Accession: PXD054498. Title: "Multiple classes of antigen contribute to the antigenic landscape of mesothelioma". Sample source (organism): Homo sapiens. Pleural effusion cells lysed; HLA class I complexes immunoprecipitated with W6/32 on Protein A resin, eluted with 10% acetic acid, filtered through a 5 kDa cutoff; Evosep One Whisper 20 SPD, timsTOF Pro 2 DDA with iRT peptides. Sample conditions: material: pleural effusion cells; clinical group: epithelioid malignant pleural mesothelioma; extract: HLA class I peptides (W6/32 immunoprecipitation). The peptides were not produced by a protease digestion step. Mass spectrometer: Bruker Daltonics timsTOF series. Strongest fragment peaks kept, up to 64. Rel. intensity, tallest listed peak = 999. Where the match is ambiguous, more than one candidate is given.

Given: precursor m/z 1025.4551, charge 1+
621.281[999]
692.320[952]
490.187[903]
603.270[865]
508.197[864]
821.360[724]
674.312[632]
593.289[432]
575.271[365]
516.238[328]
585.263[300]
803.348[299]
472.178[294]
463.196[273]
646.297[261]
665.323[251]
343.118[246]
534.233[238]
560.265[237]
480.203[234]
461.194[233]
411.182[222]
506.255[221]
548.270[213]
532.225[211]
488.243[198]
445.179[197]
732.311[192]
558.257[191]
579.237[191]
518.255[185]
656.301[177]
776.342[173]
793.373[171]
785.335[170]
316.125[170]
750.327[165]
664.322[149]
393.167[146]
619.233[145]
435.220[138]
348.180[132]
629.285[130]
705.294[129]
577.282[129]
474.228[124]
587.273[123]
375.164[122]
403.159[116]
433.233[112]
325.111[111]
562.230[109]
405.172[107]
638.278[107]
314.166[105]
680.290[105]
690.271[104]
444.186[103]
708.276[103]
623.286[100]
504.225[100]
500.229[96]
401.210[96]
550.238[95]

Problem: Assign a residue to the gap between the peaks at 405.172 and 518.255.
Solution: The gap is 113.083, which matches leucine or isoleucine (L/I), residue mass 113.084.

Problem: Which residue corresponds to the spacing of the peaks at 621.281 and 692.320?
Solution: Between the peaks lies a gap of 71.039, matching alanine (A), for which the residue mass is 71.037.

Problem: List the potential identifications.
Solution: DASSFLAEW
Assignment confidence: high, 99%

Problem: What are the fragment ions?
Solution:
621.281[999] [b(6)]
692.320[952] [b(7)]
490.187[903] [b(5)-H2O]
603.270[865] [b(6)-H2O]
508.197[864] [b(5)]
821.360[724] [b(8)]
674.312[632] [b(7)-H2O]
593.289[432] [a(6)]
575.271[365] [?]
516.238[328] [?]
585.263[300] [?]
803.348[299] [b(8)-H2O]
472.178[294] [?]
463.196[273] [?]
646.297[261] [?]
665.323[251] [y(5)]
343.118[246] [b(4)-H2O]
534.233[238] [?]
560.265[237] [?]
480.203[234] [a(5)]
461.194[233] [?]
411.182[222] [?]
506.255[221] [?]
548.270[213] [?]
532.225[211] [?]
488.243[198] [?]
445.179[197] [?]
732.311[192] [?]
558.257[191] [?]
579.237[191] [?]
518.255[185] [y(4)]
656.301[177] [?]
776.342[173] [?]
793.373[171] [a(8)]
785.335[170] [?]
316.125[170] [y(2)-H2O]
750.327[165] [?]
664.322[149] [a(7)]
393.167[146] [int(ASSF)]
619.233[145] [?]
435.220[138] [int(SSFL)]
348.180[132] [?]
629.285[130] [?]
705.294[129] [?]
577.282[129] [?]
474.228[124] [?]
587.273[123] [?]
375.164[122] [?]
403.159[116] [?]
433.233[112] [?]
325.111[111] [?]
562.230[109] [?]
405.172[107] [y(3)]
638.278[107] [?]
314.166[105] [int(LAE)]
680.290[105] [?]
690.271[104] [?]
444.186[103] [?]
708.276[103] [?]
623.286[100] [?]
504.225[100] [?]
500.229[96] [?]
401.210[96] [?]
550.238[95] [?]

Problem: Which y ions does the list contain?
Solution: y3, y4 and y5.

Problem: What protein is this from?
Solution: Amino acid transporter heavy chain SLC3A2 (SLC3A2, P08195), residues 355 to 363.